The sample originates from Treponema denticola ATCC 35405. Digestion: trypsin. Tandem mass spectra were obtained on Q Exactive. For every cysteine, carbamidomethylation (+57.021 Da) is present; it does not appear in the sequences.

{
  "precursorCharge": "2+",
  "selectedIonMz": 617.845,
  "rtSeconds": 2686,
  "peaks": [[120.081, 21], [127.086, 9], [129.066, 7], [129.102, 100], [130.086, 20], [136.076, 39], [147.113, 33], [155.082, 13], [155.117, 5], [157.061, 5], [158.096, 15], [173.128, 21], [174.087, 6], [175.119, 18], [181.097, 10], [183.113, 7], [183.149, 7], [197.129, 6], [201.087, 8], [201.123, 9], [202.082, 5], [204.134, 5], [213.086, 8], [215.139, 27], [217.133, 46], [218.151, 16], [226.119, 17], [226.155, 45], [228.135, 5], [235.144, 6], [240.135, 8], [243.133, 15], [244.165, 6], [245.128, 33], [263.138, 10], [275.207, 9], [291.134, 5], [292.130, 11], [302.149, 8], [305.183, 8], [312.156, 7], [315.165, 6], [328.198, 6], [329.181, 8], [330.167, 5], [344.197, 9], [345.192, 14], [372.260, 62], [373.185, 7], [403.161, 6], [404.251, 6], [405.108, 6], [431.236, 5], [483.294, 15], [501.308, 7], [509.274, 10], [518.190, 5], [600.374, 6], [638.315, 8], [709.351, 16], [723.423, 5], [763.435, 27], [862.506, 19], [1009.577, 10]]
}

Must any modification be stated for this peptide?
No, none to report.

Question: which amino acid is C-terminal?
Lysine, written K.

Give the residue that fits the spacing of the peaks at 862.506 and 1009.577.
The observed gap, 147.071, agrees with the residue mass of phenylalanine (F), 147.068.

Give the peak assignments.
120.081: immonium F, 129.066: b(2), 129.102: y(1)-18, 130.086: y(1)-17, 136.076: immonium Y, 147.113: y(1), 226.119: b(3), 275.207: y(2), 302.149: int. GPF, 344.197: int. PFV, 345.192: a(4), 372.260: y(3), 373.185: b(4), 483.294: y(4)-18, 501.308: y(4), 600.374: y(5), 763.435: y(6), 862.506: y(7), 1009.577: y(8)

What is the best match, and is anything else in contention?
1. AGPFVYVEPKK [0.99]
Likely interfering peptide: LESIKEGGGASLAEYQAK (3+, m/z 617.65): 218.151: y(2), 243.133: b(2), 330.167: b(3), 509.274: y(4), 638.315: y(5), 709.351: y(6)